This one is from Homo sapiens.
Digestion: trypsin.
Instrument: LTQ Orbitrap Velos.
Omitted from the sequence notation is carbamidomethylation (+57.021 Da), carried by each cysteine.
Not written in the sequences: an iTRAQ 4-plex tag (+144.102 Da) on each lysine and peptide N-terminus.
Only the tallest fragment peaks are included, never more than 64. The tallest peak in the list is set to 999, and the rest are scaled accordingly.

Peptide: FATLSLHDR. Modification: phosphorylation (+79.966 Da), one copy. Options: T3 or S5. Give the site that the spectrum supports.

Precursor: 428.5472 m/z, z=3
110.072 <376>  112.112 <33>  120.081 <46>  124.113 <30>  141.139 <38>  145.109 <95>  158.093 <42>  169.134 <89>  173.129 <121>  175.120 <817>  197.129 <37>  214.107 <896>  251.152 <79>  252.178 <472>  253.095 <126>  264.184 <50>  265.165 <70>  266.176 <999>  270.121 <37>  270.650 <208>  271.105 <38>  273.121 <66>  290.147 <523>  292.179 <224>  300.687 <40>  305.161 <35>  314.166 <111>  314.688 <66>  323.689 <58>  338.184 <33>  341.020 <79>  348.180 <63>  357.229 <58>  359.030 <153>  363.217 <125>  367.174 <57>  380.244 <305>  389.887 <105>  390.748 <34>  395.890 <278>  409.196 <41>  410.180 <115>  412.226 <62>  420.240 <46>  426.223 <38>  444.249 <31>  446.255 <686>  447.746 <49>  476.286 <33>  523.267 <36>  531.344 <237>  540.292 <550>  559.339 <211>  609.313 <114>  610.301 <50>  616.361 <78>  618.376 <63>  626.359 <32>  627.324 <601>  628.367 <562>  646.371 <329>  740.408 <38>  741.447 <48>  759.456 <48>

Placement on T3 fits y_5^2 at 314.166, y_5 at 627.324 and y_6 at 740.408; placement on S5 does not. The modification lies on T3, hence FAT[+79.9663]LSLHDR.

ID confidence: 99%
Marked peaks:
110.072	Imm-H
120.081	Imm-F
145.109	intact tag
158.093	y_1-NH3
175.120	y_1
214.107	y_3^2
251.152	LH internal
253.095	HD internal
264.184	a_1
270.650	y_4^2
273.121	y_2-NH3
290.147	y_2
292.179	b_1
305.161	y_5-H2O^2
314.166	y_5^2
338.184	SLH internal
363.217	b_2
395.890	parent-H3PO4^3
409.196	y_3-H2O
410.180	y_3-NH3
412.226	y_7-H3PO4^2
446.255	b_3-H3PO4
447.746	y_8-H3PO4^2
523.267	y_4-NH3
540.292	y_4
559.339	b_4-H3PO4
609.313	y_5-H2O
610.301	y_5-NH3
627.324	y_5
646.371	b_5-H3PO4
740.408	y_6
759.456	b_6-H3PO4